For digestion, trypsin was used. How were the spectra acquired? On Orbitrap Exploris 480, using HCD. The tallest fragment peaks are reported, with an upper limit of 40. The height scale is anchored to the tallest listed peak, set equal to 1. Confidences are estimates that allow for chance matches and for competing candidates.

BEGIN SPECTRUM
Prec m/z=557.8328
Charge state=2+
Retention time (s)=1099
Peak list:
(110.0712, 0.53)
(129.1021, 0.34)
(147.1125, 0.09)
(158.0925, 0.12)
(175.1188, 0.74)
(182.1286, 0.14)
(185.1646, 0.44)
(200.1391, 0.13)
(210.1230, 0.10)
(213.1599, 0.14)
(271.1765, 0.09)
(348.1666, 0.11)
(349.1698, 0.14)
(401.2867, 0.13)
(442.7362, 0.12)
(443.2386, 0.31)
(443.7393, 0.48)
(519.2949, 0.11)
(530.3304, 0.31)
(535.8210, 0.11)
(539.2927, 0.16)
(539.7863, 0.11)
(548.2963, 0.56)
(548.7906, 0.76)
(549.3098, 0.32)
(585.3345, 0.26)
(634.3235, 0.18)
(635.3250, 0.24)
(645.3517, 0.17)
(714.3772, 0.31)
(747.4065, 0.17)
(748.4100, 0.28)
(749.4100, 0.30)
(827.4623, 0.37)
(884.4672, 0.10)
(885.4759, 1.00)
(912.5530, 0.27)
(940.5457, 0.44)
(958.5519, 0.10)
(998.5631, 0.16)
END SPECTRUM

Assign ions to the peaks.
175.1188 y1, 401.2867 y3, 530.3304 y4, 645.3517 y5, 213.1599 b2, 585.3345 b5, 714.3772 b6, 827.4623 b7, 940.5457 b8, 158.0925 y1-NH3, 271.1765 y2-NH3, 885.4759 y7-NH3, 443.2386 y7-NH3++, 998.5631 y8-NH3, 185.1646 a2, 912.5530 a8

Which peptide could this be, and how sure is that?
VITRDELLR
Confidence in the match: 0.99
Competing matches: none found